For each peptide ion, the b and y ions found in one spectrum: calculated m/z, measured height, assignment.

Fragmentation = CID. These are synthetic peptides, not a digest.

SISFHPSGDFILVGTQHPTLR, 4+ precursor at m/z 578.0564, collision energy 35
175.119	1	y1
195.129	1	y3^2+
201.123	10	b2
251.145	1	y6^3+
284.828	1	y7^3+
288.155	2	b3
288.203	2	y2
303.835	1	y8^3+
312.185	1	y5^2+
335.171	1	b6^2+
374.552	6	y10^3+
376.214	1	y6^2+
389.251	1	y3
407.198	1	b8^2+
412.247	3	y11^3+
426.738	4	y7^2+
435.224	1	b4
455.249	21	y8^2+
461.270	2	y12^3+
486.303	3	y4
504.783	35	y9^2+
538.246	5	b10^2+
547.630	1	y15^3+
561.325	51	y10^2+
572.283	6	b5
594.788	9	b11^2+
608.641	2	b17^3+
617.867	7	y11^2+
623.362	1	y5
625.667	4	y17^3+
640.992	2	b18^3+
651.330	13	b12^2+
669.336	2	b6
674.674	9	b19^3+
674.690	9	y18^3+
691.401	2	y12^2+
700.864	9	b13^2+
703.701	100	y19^3+
712.369	2	b20^3+
729.375	2	b14^2+
741.395	4	y20^3+
748.915	1	y13^2+
751.421	2	y6
756.367	1	b7
777.425	1	y14^2+
779.899	1	b15^2+
813.389	1	b8
820.941	1	y15^2+
852.469	1	y7
869.468	6	y16^2+
909.490	1	y8
912.457	1	b17^2+
928.416	1	b9
1008.559	1	y9
1011.508	1	b19^2+
1011.531	1	y18^2+
1075.484	5	b10
1188.568	3	b11
1301.652	1	b12

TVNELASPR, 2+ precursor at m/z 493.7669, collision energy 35
175.119	1	y1
201.123	20	b2
215.624	1	y4^2+
272.166	14	y5^2+
272.172	14	y2
315.166	3	b3
336.687	1	y6^2+
359.204	58	y3
393.709	22	y7^2+
430.241	44	y4
443.243	1	y8^2+
444.209	11	b4
543.325	24	y5
557.293	14	b5
628.330	22	b6
672.367	11	y6
715.362	6	b7
786.410	100	y7
812.415	1	b8
885.479	1	y8

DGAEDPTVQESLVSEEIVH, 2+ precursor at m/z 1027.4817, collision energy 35
368.229	6	y3
373.135	3	b4
488.162	17	b5
497.272	10	y4
571.290	3	y10^2+
585.215	4	b6
626.314	16	y5
635.320	5	y11^2+
686.263	14	b7
713.346	100	y6
735.378	5	y13^2+
783.904	82	y14^2+
785.331	93	b8
812.415	44	y7
841.418	34	y15^2+
913.390	51	b9
925.499	35	y8
941.457	26	y17^2+
969.968	38	y18^2+
1012.531	45	y9
1042.432	12	b10
1129.464	12	b11
1141.573	39	y10
1242.548	14	b12
1269.632	92	y11
1341.617	46	b13
1368.701	14	y12
1428.649	6	b14
1469.748	4	y13
1557.692	4	b15
1566.801	41	y14
1681.828	10	y15
1686.734	3	b16
1799.818	3	b17
1881.908	2	y17
1898.887	6	b18

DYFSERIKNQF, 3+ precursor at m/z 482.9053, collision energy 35
166.086	13	y1
279.098	19	b2
294.145	1	y2
325.187	1	y5^2+
399.674	2	b6^2+
403.238	1	y6^2+
408.188	6	y3
426.166	5	b3
456.217	2	b7^2+
467.759	10	y7^2+
511.275	18	y8^2+
513.198	1	b4
520.264	1	b8^2+
536.283	1	y4
577.285	8	b9^2+
584.809	100	y9^2+
641.315	13	b10^2+
642.241	4	b5
649.367	1	y5
666.341	1	y10^2+
798.342	3	b6
805.468	1	y6
911.426	1	b7
1021.543	1	y8
1039.521	1	b8

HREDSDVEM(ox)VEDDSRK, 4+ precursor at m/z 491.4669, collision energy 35
147.113	1	y1
147.587	1	b2^2+
152.111	1	y2^2+
169.096	1	y4^3+
180.084	1	b4^3+
195.627	3	y3^2+
207.438	1	y5^3+
209.094	1	b5^3+
212.109	1	b3^2+
247.437	1	b6^3+
250.452	1	y6^3+
253.140	5	y4^2+
269.622	11	b4^2+
280.460	1	b7^3+
283.475	1	y7^3+
294.167	1	b2
303.214	2	y2
310.654	5	y5^2+
313.138	1	b5^2+
323.474	1	b8^3+
332.487	1	y8^3+
370.652	11	b6^2+
372.486	11	b9^3+
375.175	8	y6^2+
375.501	8	y9^3+
390.246	7	y3
405.508	1	b10^3+
408.524	1	y10^3+
420.186	20	b7^2+
423.210	1	b3
424.709	6	y7^2+
446.866	1	y11^3+
448.523	1	b11^3+
475.877	100	y12^3+
484.707	23	b8^2+
498.227	1	y8^2+
505.273	5	y4
538.237	2	b4
554.218	2	b14^3+
558.225	33	b9^2+
562.748	5	y9^2+
606.252	2	b15^3+
607.759	18	b10^2+
609.267	3	y15^3+
612.282	7	y10^2+
620.300	25	y5
625.269	1	b5
669.796	2	y11^2+
672.280	4	b11^2+
713.312	13	y12^2+
729.794	4	b12^2+
740.296	3	b6
749.342	11	y6
787.307	2	b13^2+
839.364	3	b7
848.411	2	y7
913.397	1	y15^2+
968.407	1	b8
995.446	1	y8
1115.442	1	b9
1124.489	1	y9

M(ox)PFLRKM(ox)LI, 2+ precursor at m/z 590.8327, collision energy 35
245.095	20	b2
245.186	20	y2
331.178	1	b5^2+
392.164	27	b3
392.221	27	y3
395.226	12	b6^2+
395.254	12	y6^2+
468.743	100	b7^2+
468.789	100	y7^2+
505.248	7	b4
517.315	34	y8^2+
520.316	9	y4
525.285	79	b8^2+
661.349	9	b5
676.417	17	y5
789.444	61	b6
789.502	61	y6
936.479	27	b7
936.570	27	y7
1033.623	6	y8
1049.563	3	b8